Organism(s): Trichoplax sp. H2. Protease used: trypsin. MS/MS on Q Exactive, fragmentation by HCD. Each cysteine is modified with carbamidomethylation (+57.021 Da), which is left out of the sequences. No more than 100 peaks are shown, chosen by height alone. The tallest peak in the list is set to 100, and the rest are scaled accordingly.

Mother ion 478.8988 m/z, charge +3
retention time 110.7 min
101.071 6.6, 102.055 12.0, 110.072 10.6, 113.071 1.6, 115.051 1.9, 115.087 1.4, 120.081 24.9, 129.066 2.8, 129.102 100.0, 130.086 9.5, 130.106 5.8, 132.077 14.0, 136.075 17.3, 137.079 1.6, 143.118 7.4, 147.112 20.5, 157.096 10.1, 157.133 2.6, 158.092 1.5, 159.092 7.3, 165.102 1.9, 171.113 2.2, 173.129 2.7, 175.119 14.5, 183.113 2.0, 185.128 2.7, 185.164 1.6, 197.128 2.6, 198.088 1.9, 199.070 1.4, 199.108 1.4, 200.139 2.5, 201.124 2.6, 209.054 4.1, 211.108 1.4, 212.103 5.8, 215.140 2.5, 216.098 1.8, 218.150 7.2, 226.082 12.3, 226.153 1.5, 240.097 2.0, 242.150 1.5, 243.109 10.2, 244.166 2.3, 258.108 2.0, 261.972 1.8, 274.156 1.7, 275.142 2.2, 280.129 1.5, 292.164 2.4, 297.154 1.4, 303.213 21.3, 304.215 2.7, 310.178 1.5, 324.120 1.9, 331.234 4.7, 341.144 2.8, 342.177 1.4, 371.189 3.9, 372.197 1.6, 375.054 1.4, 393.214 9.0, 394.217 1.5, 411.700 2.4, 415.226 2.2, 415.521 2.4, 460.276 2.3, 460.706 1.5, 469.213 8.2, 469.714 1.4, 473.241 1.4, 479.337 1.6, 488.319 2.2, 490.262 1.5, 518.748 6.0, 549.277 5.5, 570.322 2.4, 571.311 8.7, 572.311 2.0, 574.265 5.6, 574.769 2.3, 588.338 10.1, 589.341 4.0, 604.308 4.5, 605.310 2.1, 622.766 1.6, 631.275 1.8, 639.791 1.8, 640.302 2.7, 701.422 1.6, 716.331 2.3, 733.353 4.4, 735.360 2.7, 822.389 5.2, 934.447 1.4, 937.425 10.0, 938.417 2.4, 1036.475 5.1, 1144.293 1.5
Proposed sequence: GVNQVDSWMDKR [99%]
Modifications: none | Calculated monoisotopic mass: 1433.6721 Da | Precursor error: +1.7 ppm | Matched intensity: 45% | Bond coverage: 8 of 11 | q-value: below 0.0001 | Stretches of unproven order: G1-V2, N3-Q4, M9-D10
Fragment annotation: 101.07 = imm(Q); 129.10 = a2; 130.11 = a2 iso1; 157.10 = b2; 158.09 = y1-NH3; 159.09 = imm(W); 175.12 = y1; 243.11 = int. NQ; 275.14 = y4(2+); 303.21 = y2; 304.22 = y2 iso1; 342.18 = int. VNQ; 411.70 = y6(2+); 460.71 = y7-NH3(2+); 469.21 = y7(2+); 469.71 = y7(2+) iso1; 518.75 = y8(2+); 549.28 = y4; 574.27 = y9-NH3(2+); 574.77 = y9-NH3(2+) iso1; 631.28 = y10-NH3(2+); 639.79 = y10(2+); 735.36 = y5; 822.39 = y6; 937.43 = y7; 1036.48 = y8
Another precursor seems to contribute: KYTPNELQELAK, 3+, precursor 478.59. Ions: 147.11 = y1; 218.15 = y2; 292.16 = b2; 331.23 = y3; 393.21 = b3; 460.28 = y4; 490.26 = b4; 588.34 = y5; 604.31 = b5; 701.42 = y6; 733.35 = b6